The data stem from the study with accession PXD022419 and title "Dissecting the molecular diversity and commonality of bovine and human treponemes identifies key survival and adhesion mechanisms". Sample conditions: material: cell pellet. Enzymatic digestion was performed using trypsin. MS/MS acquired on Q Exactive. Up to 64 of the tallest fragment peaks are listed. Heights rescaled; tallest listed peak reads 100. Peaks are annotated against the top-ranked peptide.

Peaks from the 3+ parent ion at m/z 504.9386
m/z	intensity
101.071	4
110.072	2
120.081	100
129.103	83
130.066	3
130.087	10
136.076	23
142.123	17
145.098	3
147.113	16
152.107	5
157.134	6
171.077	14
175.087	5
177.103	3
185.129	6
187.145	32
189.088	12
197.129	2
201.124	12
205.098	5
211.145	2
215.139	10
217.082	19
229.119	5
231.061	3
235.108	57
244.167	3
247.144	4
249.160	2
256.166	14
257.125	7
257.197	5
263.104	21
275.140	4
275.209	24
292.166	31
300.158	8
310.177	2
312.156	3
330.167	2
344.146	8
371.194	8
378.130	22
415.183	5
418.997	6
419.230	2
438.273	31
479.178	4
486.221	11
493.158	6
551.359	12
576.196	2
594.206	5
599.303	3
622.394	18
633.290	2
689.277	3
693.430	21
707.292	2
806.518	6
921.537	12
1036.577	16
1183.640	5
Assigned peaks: 120.081 imm. F, 129.103 y1-H2O, 235.108 internal DF-CO, 187.145 a2, 292.166 internal YK, 438.273 y3, 275.209 y2, 136.076 imm. Y, 378.130 internal DFD, 693.430 y6, 263.104 internal DF, 217.082 internal TD, 622.394 y5, 1036.577 y9, 147.113 y1, 256.166 internal LAA, 551.359 y4, 189.088 internal TD-CO, 921.537 y8, 201.124 internal DL-CO, 215.139 b2, 130.087 y1-NH3, 344.146 internal DDL, 371.194 internal DLAA, 300.158 internal DLA, 157.134 internal LA-CO, 185.129 internal LA, 493.158 internal DFDD, 806.518 y7, 257.197 y2-H2O, 229.119 internal DL, 1183.640 y10, 415.183 internal DDLA, 479.178 internal TDFD, 312.156 b3-H2O, 231.061 internal DD, 689.277 b6-H2O, 330.167 b3, 707.292 b6, 419.230 internal AAIY, 197.129 b2-H2O
Peptide call: ITDFDDLAAIYKK
Probability: 99%
Chemical formula: C70H109N15O22
Mass error: +4.5 ppm
Share of listed intensity explained: 86%
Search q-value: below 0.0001
Precursor neutral mass: 1511.794 Da
Residues whose order the peaks leave open: I1-T2